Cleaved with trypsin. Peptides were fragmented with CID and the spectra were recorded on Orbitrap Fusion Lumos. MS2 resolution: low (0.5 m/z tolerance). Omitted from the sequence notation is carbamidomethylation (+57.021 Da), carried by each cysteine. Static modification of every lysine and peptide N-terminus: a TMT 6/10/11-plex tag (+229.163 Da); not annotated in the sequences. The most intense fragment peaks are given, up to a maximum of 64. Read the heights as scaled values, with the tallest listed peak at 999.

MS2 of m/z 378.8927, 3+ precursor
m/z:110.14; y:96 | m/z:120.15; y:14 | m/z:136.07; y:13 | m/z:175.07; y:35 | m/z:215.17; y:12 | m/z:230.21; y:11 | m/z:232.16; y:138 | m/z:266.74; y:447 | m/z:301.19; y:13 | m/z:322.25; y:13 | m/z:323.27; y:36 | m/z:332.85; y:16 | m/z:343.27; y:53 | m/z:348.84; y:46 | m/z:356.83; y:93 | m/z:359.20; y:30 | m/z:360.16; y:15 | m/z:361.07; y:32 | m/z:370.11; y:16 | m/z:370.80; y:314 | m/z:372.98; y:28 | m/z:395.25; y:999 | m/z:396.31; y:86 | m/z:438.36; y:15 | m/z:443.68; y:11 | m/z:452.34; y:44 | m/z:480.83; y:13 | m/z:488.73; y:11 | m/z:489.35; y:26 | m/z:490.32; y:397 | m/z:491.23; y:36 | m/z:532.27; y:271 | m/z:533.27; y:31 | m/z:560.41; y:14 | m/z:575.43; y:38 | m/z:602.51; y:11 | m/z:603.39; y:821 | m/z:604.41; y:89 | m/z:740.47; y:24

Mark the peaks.
175.07 [y1], 232.16 [y2], 395.25 [y3], 532.27 [y4], 266.74 [y4(2+)], 323.27 [y5(2+)], 343.27 [b1], 490.32 [b2], 603.39 [b3], 740.47 [b4], 370.80 [b4(2+)], 452.34 [b5(2+)], 575.43 [a3], 372.98 [prec-18(3+)], 110.14 [H immonium], 396.31 [y3 13C], 491.23 [b2 13C], 533.27 [y4 13C], 604.41 [b3 13C]

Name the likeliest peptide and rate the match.
1. LFLHYGR 99%

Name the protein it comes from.
Ras GTPase-activating protein 3 (RASA3, Q14644), residues 341 to 347.